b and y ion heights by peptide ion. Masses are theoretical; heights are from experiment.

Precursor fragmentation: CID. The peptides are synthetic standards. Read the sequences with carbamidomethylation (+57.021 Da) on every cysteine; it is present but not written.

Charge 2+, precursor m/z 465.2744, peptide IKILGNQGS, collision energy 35
163.071 : 9 y2
242.186 : 66 b2
263.192 : 2 b5^2
291.130 : 34 y3
320.213 : 2 b6^2
355.270 : 100 b3
384.242 : 42 b7^2
405.173 : 36 y4
408.732 : 8 y8^2
412.753 : 38 b8^2
468.354 : 8 b4
525.376 : 34 b5
575.278 : 68 y6
639.419 : 21 b6
688.362 : 83 y7
767.477 : 36 b7
816.457 : 9 y8
824.499 : 21 b8

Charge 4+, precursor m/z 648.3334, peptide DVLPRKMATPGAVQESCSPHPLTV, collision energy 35
215.103 : 4 b2
219.134 : 5 y2
283.668 : 1 y5^2
328.187 : 4 b3
332.218 : 3 y3
370.543 : 1 b10^3
375.711 : 4 y7^2
413.229 : 2 b12^3
429.271 : 16 y4
446.252 : 11 b13^3
455.726 : 10 y8^2
488.938 : 19 b14^3
499.242 : 7 y9^2
506.784 : 3 b9^2
531.952 : 58 b15^3
555.310 : 9 b10^2
563.763 : 6 y10^2
566.330 : 15 y5
581.341 : 7 b5
583.821 : 5 b11^2
614.306 : 9 b17^3
619.340 : 60 b12^2
627.793 : 13 y11^2
663.382 : 20 y6
668.874 : 57 b13^2
675.668 : 3 b19^3
677.327 : 9 y12^2
709.436 : 4 b6
712.846 : 1 y13^2
721.354 : 35 b20^3
732.903 : 51 b14^2
741.356 : 3 y14^2
750.414 : 40 y7
753.705 : 3 b21^3
755.049 : 9 y21^3
789.883 : 3 y15^2
791.400 : 45 b22^3
792.744 : 43 y22^3
797.424 : 56 b15^2
825.082 : 100 b23^3
825.766 : 72 y23^3
840.476 : 12 b7
875.925 : 6 y17^2
910.445 : 31 y8
911.513 : 15 b8
920.956 : 16 b17^2
964.472 : 5 b18^2
997.477 : 12 y9
1081.528 : 2 b20^2
1109.614 : 3 b10
1126.520 : 8 y10

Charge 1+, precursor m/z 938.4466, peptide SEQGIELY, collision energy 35
345.140 : 2 b3
402.162 : 2 b4
424.208 : 2 y3
515.246 : 21 b5
537.292 : 1 y4
594.313 : 2 y5
644.289 : 32 b6
722.372 : 27 y6
757.373 : 100 b7

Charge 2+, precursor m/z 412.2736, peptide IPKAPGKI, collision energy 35
132.102 : 3 y1
211.144 : 4 b2
260.197 : 2 y2
282.679 : 9 b6^2
307.205 : 15 y6^2
339.239 : 3 b3
346.726 : 100 b7^2
355.732 : 77 y7^2
485.308 : 6 y5
564.350 : 2 b6
613.403 : 9 y6
692.445 : 8 b7
710.456 : 15 y7